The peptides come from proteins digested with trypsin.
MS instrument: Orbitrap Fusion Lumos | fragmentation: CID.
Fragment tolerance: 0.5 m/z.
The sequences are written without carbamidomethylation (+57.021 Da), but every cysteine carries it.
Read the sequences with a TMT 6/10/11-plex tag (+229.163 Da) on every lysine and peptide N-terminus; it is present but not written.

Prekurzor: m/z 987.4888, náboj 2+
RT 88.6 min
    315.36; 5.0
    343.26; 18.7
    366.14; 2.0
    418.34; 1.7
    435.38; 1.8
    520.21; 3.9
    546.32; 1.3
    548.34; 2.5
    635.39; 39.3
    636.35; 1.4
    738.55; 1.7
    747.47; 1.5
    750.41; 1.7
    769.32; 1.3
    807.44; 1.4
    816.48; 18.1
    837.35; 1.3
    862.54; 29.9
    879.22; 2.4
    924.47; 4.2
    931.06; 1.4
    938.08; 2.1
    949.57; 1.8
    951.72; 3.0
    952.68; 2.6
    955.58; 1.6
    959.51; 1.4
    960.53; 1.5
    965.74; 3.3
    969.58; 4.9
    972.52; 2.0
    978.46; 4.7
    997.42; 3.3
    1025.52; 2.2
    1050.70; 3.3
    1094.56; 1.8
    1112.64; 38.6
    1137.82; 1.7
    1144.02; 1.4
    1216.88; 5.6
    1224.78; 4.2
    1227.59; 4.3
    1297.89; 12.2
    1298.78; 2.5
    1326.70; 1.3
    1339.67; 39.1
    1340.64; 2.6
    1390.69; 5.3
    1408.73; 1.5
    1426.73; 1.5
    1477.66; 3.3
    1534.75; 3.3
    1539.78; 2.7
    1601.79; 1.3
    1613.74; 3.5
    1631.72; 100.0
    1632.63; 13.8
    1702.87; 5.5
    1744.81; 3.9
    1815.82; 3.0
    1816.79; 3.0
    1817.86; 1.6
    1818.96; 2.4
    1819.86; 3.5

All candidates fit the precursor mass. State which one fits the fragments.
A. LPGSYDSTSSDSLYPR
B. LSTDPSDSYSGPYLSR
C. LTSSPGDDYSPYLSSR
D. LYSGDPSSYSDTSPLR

LPGSYDSTSSDSLYPR, option A. b and y ions matched in the spectrum: 25 for A, 5 for B, 4 for C and 8 for D.

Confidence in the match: confident, 99%
Explained peaks: 435.38: y3 +YPR | 548.34: y4 +L | 635.39: y5 +S | 750.41: y6 +D | 924.47: y8 +SS | 1025.52: y9 +T | 1112.64: y10 +S | 1227.59: y11 +D | 1390.69: y12 +Y | 1477.66: y13 +S | 1534.75: y14 +G | 1631.72: y15 +P | 816.48: y15^2+ | 343.26: b1 +L | 747.47: b5 | 862.54: b6 +D | 949.57: b7 +S | 1050.70: b8 +T | 1224.78: b10 +SS | 1339.67: b11 +D | 1426.73: b12 +S | 1539.78: b13 +L | 1702.87: b14 +Y | 1094.56: y10-H2O | 1613.74: y15-H2O | 1408.73: b12-H2O | 315.36: a1 | 978.46: p-H2O^2+ | 636.35: y5 13C | 1340.64: b11 13C | 1632.63: y15 13C